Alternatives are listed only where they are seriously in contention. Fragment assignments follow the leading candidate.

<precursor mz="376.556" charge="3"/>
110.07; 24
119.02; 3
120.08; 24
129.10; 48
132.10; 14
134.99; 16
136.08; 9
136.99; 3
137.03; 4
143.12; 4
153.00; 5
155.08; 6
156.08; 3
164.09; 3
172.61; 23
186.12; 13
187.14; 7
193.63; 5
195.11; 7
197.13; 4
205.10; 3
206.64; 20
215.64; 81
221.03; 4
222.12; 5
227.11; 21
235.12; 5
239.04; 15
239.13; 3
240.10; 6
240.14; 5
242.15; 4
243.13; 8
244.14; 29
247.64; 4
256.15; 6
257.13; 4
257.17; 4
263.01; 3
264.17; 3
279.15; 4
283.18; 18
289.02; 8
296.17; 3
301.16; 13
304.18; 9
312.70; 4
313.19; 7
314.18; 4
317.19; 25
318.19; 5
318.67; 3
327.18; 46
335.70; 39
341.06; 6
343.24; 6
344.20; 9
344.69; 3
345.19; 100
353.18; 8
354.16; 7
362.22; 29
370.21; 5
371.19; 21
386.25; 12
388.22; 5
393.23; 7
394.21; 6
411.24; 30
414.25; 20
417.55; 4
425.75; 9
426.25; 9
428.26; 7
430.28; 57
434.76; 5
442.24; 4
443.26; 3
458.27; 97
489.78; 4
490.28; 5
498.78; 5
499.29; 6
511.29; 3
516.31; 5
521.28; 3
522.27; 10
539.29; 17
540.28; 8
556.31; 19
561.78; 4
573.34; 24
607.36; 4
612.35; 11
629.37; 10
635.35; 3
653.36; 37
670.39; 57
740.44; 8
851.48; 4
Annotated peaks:
132.10,y(1) +L
388.22,y(3) +QQ
516.31,y(4) +K
573.34,y(5) +G
670.39,y(6) +P
335.70,y(6) 2+
244.14,b(2) +SR
345.19,b(3) +T
458.27,b(4) +I
612.35,b(6) +PG
740.44,b(7) +K
434.76,b(8) 2+ +Q
498.78,b(9) 2+ +Q
242.15,y(2)-H2O
243.13,y(2)-NH3
370.21,y(3)-H2O
371.19,y(3)-NH3
499.29,y(4)-NH3
556.31,y(5)-NH3
653.36,y(6)-NH3
227.11,b(2)-NH3
164.09,b(3)-H2O 2+
362.22,b(7)-NH3 2+
851.48,b(8)-NH3
425.75,b(8)-H2O 2+
489.78,b(9)-H2O 2+
317.19,a(3)
430.28,a(4)
155.08,PG internal
186.12,GK internal
257.13,QQ internal
283.18,PGK internal
314.18,GKQ internal
411.24,PGKQ internal
442.24,GKQQ internal
539.29,PGKQQ internal
490.28,b(9)-H2O 2+ isotope
Hits:
  SRTIPGKQQL | 0.99
Bonds covered: 8 of 9; Source protein: T-complex protein 1 subunit eta (CCT7, Q99832); Location: 424-433; Organism: Homo sapiens; Neutral mass: 1126.646 Da

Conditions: Species listed for the study: Escherichia coli and Homo sapiens. Sample details: strain: A549; material: cells. Note that the peptides were measured with no protease digestion. The peptide ions were fragmented by HCD; the mass spectrometer was Orbitrap Exploris 480.